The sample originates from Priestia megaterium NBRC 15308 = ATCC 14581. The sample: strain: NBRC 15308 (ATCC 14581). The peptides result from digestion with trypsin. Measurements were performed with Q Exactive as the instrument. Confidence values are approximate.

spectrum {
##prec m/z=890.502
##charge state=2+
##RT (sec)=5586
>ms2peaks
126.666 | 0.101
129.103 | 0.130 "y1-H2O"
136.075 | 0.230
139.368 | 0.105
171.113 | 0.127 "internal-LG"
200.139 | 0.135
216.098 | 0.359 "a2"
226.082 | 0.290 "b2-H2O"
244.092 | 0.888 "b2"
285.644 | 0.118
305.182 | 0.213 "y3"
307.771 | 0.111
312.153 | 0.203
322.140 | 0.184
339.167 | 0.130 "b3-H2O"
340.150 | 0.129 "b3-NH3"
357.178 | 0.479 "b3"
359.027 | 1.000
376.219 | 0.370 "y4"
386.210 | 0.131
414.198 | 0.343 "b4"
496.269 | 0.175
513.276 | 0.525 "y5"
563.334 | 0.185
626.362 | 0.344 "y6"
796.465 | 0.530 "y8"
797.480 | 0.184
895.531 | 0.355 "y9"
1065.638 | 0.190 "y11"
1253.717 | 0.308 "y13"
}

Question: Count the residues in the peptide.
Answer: It has 18 residues.

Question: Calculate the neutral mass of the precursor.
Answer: 1778.989 Da. Working: subtract the proton mass 1.00728 from the m/z, then multiply by 2.

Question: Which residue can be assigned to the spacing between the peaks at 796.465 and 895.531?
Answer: The interval measures 99.066 and matches valine (V), residue mass 99.068.

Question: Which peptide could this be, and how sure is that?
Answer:
* NELGLTSGLVGIIHAASK (confidence 99%)

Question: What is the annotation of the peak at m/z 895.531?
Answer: For m/z 895.531, the assignment is y9: the last 9 residues (VGIIHAASK), charge 1+.

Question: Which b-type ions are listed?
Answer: b2, b3 and b4.

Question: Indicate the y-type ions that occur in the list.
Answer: y3, y4, y5, y6, y8, y9, y11 and y13.